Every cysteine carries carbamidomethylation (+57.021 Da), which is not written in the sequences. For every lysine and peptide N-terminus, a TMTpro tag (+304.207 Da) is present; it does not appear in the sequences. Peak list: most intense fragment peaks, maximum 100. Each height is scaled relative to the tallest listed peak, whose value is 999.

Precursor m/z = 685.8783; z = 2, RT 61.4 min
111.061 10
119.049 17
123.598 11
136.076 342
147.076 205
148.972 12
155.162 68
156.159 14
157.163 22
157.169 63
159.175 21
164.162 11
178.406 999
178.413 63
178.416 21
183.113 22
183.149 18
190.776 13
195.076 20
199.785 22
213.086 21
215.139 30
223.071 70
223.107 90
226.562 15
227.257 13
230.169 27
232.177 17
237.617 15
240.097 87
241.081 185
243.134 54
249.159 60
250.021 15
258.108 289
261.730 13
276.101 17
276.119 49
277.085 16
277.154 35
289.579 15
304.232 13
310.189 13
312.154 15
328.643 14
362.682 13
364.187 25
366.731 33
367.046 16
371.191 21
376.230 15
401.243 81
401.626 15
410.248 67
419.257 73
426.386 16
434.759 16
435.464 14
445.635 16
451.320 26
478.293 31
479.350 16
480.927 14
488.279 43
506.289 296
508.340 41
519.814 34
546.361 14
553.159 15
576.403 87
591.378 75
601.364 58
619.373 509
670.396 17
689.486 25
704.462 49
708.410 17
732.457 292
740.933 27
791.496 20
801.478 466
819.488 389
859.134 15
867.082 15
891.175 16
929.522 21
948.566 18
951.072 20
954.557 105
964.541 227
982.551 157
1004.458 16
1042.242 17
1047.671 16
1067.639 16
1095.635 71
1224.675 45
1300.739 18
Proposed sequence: NSLISYLEQ - 0.99
Modified residues: only the fixed ones
Formula: C55[13C]7H100N12[15N]2O20
Monoisotopic mass: 1369.7414 Da
Species: Homo sapiens
Precursor neutral mass: 1369.742 Da
Termini: one end was not made by the enzyme
Residues the ladder does not order: none
Fragment annotation: b3 619.373, b5-H2O 801.478, b5 819.488, immonium Y 136.076, b2 506.289, b4 732.457, y2-H2O 258.108, b6-H2O 964.541, y1 147.076, b6 982.551, a6 954.557, a3 591.378, b1 419.257, b7 1095.635, int. YL-CO 249.159, b3-H2O 601.364, int. LE 243.134, y2 276.119, a4 704.462, b8 1224.675, b2-H2O 488.279, int. YL 277.154, a2 478.293, int. LE-CO 215.139, int. ISY 364.187, y3-H2O 371.191, a5 791.496, a7 1067.639

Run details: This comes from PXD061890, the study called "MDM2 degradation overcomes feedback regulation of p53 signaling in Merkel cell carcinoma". Species sampled: Homo sapiens. Enzymatic digestion was performed using trypsin. The measurements used Orbitrap Fusion Lumos as the mass spectrometer and HCD for fragmentation.